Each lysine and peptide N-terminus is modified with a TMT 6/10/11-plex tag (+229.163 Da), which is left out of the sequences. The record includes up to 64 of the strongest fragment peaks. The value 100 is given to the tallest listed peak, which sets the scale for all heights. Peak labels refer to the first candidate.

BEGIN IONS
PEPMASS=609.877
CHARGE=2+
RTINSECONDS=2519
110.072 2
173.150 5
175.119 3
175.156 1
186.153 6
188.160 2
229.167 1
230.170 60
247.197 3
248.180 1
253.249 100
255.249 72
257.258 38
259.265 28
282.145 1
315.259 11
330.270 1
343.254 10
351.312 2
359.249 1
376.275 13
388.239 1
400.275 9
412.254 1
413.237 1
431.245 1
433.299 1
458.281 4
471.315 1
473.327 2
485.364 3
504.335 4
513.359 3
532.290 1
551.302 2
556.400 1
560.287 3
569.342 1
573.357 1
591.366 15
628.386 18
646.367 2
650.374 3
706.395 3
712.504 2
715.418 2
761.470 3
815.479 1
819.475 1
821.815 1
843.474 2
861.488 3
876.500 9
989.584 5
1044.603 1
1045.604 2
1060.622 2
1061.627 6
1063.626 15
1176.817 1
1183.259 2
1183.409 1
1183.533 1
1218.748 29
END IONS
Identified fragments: 376.275 -> y1 +K, 504.335 -> y2 +Q, 591.366 -> y3 +S, 706.395 -> y4 +D, 819.475 -> y5 +L, 876.500 -> y6 +G, 343.254 -> b1 +L, 400.275 -> b2 +G, 513.359 -> b3 +L, 628.386 -> b4 +D, 715.418 -> b5 +S, 843.474 -> b6 +Q, 359.249 -> y1-NH3, 573.357 -> y3-H2O, 315.259 -> a1, 485.364 -> a3, 815.479 -> a6, 1218.748 -> precursor, 230.170 -> cleaved tag
First choice: LGLDSQK, firm
Calculated mass: 1217.7385 Da
Matched intensity: 36%
From protein: acetyl-CoA C-acyltransferase (KIW84_061310, A0A9D4W455)
Residues: 378-384

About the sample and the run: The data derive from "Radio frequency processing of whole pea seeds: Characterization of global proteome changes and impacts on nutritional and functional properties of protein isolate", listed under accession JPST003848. The sample was taken from Lathyrus oleraceus subsp. oleraceus. Experimental condition: material: seed protein isolate. The sample was digested using trypsin. Run on Q Exactive.